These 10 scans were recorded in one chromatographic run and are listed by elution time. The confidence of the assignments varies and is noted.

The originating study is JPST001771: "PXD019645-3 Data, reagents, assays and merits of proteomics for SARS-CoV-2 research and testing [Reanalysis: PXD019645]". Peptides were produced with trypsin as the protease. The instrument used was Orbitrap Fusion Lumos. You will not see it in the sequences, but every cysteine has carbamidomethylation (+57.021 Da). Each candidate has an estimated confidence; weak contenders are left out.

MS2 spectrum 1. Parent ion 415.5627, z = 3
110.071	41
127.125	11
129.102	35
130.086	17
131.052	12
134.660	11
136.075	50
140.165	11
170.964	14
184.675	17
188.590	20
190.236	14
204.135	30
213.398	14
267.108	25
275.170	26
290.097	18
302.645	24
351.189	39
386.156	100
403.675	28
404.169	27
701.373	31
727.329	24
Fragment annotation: no ion series assigned
Peptide call: none found
Neutral mass: 1243.666 Da

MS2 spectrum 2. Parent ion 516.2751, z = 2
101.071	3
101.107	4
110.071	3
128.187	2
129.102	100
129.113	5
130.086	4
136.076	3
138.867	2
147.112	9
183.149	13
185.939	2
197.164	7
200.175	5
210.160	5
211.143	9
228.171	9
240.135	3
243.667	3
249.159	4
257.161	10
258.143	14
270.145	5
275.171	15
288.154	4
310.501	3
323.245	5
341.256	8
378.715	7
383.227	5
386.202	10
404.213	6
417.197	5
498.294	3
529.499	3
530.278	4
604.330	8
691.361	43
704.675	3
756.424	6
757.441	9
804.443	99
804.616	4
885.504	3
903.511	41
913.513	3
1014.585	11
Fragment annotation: no ion series assigned
Peptide call: not identified
Neutral mass: 1030.536 Da

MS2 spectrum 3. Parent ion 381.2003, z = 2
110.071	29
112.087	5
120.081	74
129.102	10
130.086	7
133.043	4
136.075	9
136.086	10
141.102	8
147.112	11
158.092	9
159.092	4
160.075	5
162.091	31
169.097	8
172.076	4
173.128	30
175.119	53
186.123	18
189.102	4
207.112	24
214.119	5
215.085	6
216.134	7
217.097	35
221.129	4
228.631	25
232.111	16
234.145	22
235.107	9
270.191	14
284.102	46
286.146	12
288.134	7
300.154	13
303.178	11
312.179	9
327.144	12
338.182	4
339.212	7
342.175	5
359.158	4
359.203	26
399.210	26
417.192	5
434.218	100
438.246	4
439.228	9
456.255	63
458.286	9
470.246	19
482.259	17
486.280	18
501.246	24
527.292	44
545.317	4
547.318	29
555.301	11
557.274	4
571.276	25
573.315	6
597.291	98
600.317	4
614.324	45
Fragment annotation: 175.119 (y1) | 359.203 (y3) | 456.255 (y4) | 228.631 (y4 2+) | 527.292 (y5) | 614.324 (y6) | 235.107 (b2) | 158.092 (y1-NH3) | 342.175 (y3-NH3) | 438.246 (y4-H2O) | 439.228 (y4-NH3) | 217.097 (b2-H2O) | 288.134 (b3-H2O) | 207.112 (a2) | 141.102 (int AP-CO) | 169.097 (int AP) | 112.087 (immonium R-NH3) | 120.081 (immonium F)
Peptide call: FSAPPSR
How sure: 90%
Chemical formula: C34H52N10O10 | Calculated mass: 760.3868 Da | Mass error: -1.0 ppm | Share of listed intensity explained: 37% | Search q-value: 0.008 | Neutral mass: 760.386 Da | Order taken from the database: P5-S6

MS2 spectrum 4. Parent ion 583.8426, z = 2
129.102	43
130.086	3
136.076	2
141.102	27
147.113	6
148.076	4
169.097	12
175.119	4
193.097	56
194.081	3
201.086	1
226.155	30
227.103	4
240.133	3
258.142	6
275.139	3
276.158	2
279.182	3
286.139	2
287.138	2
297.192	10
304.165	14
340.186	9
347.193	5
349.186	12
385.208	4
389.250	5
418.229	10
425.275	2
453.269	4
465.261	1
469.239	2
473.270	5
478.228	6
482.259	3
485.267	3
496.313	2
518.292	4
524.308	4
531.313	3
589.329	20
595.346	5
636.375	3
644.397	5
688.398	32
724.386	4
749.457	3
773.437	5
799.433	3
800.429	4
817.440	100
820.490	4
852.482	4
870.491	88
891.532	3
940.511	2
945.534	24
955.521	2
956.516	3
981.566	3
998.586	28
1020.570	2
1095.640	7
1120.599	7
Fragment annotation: 147.113 (y1) | 276.158 (y2) | 347.193 (y3) | 418.229 (y4) | 749.457 (b7) | 820.490 (b8) | 891.532 (b9) | 1020.570 (b10) | 129.102 (y1-H2O) | 130.086 (y1-NH3) | 258.142 (y2-H2O) | 518.292 (y10-H2O 2+)
Peptide call: IQLPVPTAAEK
How sure: 35%
Neutral mass: 1165.671 Da

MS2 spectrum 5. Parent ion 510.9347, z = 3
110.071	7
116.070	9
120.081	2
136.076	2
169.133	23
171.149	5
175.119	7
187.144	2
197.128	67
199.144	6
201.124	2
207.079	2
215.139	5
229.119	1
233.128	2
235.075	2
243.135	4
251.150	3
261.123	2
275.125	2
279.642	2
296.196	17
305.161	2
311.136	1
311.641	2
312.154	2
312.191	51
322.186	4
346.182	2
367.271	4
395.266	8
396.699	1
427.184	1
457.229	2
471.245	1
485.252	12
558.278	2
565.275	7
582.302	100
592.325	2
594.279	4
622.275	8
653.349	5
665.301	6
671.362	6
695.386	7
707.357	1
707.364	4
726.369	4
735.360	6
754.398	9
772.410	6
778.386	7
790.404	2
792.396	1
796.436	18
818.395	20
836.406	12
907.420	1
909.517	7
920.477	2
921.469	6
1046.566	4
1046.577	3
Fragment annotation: no ion series assigned
Peptide call: unknown
Neutral mass: 1529.782 Da

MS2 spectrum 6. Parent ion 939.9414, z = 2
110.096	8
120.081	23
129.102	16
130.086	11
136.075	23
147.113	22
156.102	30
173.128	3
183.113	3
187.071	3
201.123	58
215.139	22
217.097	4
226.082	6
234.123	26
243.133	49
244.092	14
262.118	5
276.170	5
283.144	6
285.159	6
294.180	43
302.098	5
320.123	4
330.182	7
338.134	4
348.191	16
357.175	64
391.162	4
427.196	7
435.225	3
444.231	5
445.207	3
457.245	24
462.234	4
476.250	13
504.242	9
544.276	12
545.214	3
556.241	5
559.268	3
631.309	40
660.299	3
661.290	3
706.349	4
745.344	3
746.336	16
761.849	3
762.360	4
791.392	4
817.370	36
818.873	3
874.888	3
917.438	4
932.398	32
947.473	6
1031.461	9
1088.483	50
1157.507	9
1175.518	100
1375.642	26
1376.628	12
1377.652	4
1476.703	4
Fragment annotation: no ion series assigned
Peptide call: no peptide assigned
Neutral mass: 1877.868 Da

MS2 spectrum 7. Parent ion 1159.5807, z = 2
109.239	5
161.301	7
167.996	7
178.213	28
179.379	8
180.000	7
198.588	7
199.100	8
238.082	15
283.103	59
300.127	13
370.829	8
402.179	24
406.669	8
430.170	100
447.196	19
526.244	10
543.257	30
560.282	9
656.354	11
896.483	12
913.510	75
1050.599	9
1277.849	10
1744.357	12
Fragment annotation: no ion series assigned
Peptide call: no confident match
Neutral mass: 2317.147 Da

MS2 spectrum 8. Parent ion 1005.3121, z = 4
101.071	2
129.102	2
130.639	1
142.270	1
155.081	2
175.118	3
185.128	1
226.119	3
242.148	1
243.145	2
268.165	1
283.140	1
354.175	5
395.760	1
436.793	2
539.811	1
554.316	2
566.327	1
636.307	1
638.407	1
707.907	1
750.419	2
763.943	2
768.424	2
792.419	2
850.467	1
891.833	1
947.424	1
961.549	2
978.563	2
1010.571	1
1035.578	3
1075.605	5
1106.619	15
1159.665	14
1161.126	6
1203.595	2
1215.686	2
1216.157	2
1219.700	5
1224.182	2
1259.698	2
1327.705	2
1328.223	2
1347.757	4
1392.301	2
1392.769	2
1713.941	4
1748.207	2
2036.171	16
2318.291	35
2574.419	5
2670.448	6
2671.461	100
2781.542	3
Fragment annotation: no ion series assigned
Peptide call: no confident match
Neutral mass: 4017.219 Da

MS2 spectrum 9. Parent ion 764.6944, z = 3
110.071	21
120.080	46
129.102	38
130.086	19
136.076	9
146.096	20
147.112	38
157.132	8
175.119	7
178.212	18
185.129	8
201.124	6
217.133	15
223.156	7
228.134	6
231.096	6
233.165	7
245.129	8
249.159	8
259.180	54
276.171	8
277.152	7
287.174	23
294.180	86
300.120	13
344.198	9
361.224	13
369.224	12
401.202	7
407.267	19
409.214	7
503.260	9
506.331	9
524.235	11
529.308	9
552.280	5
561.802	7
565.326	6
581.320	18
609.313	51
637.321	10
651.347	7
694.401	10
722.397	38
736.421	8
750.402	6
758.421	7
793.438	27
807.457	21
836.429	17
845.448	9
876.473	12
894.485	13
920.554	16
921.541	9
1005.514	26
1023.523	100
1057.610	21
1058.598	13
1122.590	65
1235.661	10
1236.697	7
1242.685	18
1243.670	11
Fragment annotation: no ion series assigned
Peptide call: no confident match
Neutral mass: 2291.061 Da

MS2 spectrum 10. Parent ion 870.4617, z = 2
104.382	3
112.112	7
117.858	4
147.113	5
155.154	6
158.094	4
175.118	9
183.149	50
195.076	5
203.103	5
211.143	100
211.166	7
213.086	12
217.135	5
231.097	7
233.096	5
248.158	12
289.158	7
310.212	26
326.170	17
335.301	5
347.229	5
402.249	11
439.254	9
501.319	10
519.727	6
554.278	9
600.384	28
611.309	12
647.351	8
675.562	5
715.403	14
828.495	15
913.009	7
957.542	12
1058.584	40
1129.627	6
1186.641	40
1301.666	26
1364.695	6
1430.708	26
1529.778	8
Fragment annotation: no ion series assigned
Peptide call: unassigned
Neutral mass: 1738.909 Da